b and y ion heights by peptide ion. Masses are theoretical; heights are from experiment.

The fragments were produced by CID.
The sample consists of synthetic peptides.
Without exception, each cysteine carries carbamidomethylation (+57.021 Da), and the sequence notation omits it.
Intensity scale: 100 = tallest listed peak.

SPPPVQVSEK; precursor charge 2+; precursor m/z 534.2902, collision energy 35
185.092=7 = b2
276.155=1 = y2
282.145=3 = b3
295.661=1 = y5²⁺
345.195=1 = y6²⁺
363.187=1 = y3
379.198=1 = b4
393.721=1 = y7²⁺
442.248=100 = y8²⁺
462.256=1 = y4
478.266=1 = b5
490.774=10 = y9²⁺
590.314=1 = y5
606.325=1 = b6
689.383=1 = y6
705.393=1 = b7
786.436=12 = y7
792.425=1 = b8
883.488=56 = y8
921.468=1 = b9
980.541=1 = y9

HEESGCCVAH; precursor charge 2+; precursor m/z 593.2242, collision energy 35
227.114=13 = y2
267.109=28 = b2
352.136=6 = y6²⁺
396.151=11 = b3
430.637=4 = b7²⁺
480.171=5 = b8²⁺
483.183=3 = b4
486.213=5 = y4
515.690=8 = b9²⁺
524.695=3 = y9²⁺
540.205=7 = b5
646.244=1 = y5
703.265=14 = y6
790.297=15 = y7
860.266=3 = b7
919.340=44 = y8
959.335=29 = b8
1030.372=100 = b9
1048.382=33 = y9

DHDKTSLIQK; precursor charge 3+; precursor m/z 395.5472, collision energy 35
127.050=1 = b2²⁺
138.089=1 = y2²⁺
147.113=29 = y1
194.631=4 = y3²⁺
248.611=4 = b4²⁺
251.173=14 = y4²⁺
253.093=82 = b2
275.171=9 = y2
294.689=7 = y5²⁺
299.135=27 = b5²⁺
342.651=16 = b6²⁺
345.213=36 = y6²⁺
368.120=38 = b3
388.255=93 = y3
399.193=1 = b7²⁺
409.261=18 = y7²⁺
455.735=27 = b8²⁺
466.774=87 = y8²⁺
496.215=100 = b4
501.340=62 = y4
519.764=56 = b9²⁺
535.304=8 = y9²⁺
588.372=74 = y5
597.263=9 = b5
684.295=3 = b6
689.419=20 = y6
797.379=8 = b7
910.463=9 = b8

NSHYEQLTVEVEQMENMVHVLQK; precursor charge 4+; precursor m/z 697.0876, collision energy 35
202.082=1 = b2
208.799=1 = y5³⁺
244.166=1 = y4²⁺
275.171=1 = y2
285.502=1 = y7³⁺
312.695=1 = y5²⁺
316.127=1 = b5²⁺
323.516=1 = y8³⁺
339.141=1 = b3
362.229=1 = y6²⁺
366.531=1 = y9³⁺
380.156=2 = b6²⁺
388.255=1 = y3
484.771=2 = y8²⁺
487.324=23 = y4
495.911=1 = y12³⁺
502.204=1 = b4
528.934=5 = y13³⁺
536.757=8 = b9²⁺
549.292=5 = y9²⁺
571.948=2 = y14³⁺
601.278=20 = b10²⁺
614.812=8 = y10²⁺
624.383=2 = y5
631.247=2 = b5
638.654=9 = y16³⁺
650.812=5 = b11²⁺
676.348=5 = y17³⁺
715.333=1 = b12²⁺
719.034=1 = y18³⁺
723.451=1 = y6
743.363=38 = y12²⁺
759.306=8 = b6
779.363=1 = b13²⁺
792.897=45 = y13²⁺
800.032=1 = b20³⁺
816.403=1 = y20³⁺
844.883=3 = b14²⁺
854.492=1 = y7
857.419=100 = y14²⁺
862.089=1 = y21³⁺
872.390=9 = b7
891.100=1 = y22³⁺
906.953=64 = y15²⁺
909.404=2 = b15²⁺
957.477=45 = y16²⁺
966.426=1 = b16²⁺
968.535=1 = y8
973.437=6 = b8
1014.019=6 = y17²⁺
1072.506=3 = b9
1081.480=1 = b18²⁺
1097.577=1 = y9
1142.569=1 = y19²⁺
1199.544=1 = b20²⁺
1201.548=1 = b10
1228.618=1 = y10
1256.086=1 = b21²⁺
1300.617=1 = b11
1429.659=1 = b12
1485.719=1 = y12

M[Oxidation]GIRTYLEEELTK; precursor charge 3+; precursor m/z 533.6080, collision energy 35
147.113=1 = y1
181.126=1 = y3²⁺
205.064=1 = b2
237.628=1 = b4²⁺
245.647=1 = y4²⁺
248.160=3 = y2
288.152=1 = b5²⁺
310.169=1 = y5²⁺
318.148=1 = b3
361.245=5 = y3
374.690=1 = y6²⁺
426.226=4 = b7²⁺
474.249=2 = b4
490.287=7 = y4
490.747=7 = b8²⁺
512.763=100 = y8²⁺
555.268=3 = b9²⁺
563.287=1 = y9²⁺
575.297=15 = b5
619.330=15 = y5
619.790=15 = b10²⁺
641.338=4 = y10²⁺
676.332=2 = b11²⁺
697.880=3 = y11²⁺
726.391=12 = y12²⁺
726.856=12 = b12²⁺
738.360=10 = b6
748.372=24 = y6
851.444=4 = b7
861.456=12 = y7
980.487=1 = b8
1024.520=1 = y8
1109.530=1 = b9
1125.567=1 = y9
1238.572=1 = b10
1351.656=1 = b11

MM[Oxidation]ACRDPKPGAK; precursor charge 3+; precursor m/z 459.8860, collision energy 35
138.089=1 = y3²⁺
147.113=1 = y1
186.616=1 = y4²⁺
218.150=1 = y2
275.171=1 = y3
279.083=1 = b2
299.190=100 = y6²⁺
333.630=1 = b5²⁺
350.120=1 = b3
356.703=1 = y7²⁺
372.224=21 = y4
391.143=12 = b6²⁺
439.669=4 = b7²⁺
500.319=2 = y5
510.151=2 = b4
514.769=2 = y9²⁺
550.287=6 = y10²⁺
552.243=1 = b9²⁺
580.754=3 = b10²⁺
597.372=11 = y6
616.273=7 = b11²⁺
623.805=5 = y11²⁺
666.252=1 = b5
712.399=1 = y7
781.279=47 = b6
868.500=1 = y8
878.332=1 = b7
1006.427=1 = b8

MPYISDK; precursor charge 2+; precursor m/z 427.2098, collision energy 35
147.113=2 = y1
229.101=5 = b2
262.140=1 = y2
313.163=8 = y5²⁺
349.172=8 = y3
361.690=57 = y6²⁺
392.164=4 = b3
462.256=6 = y4
505.248=3 = b4
592.280=1 = b5
625.319=33 = y5
707.307=6 = b6
722.372=100 = y6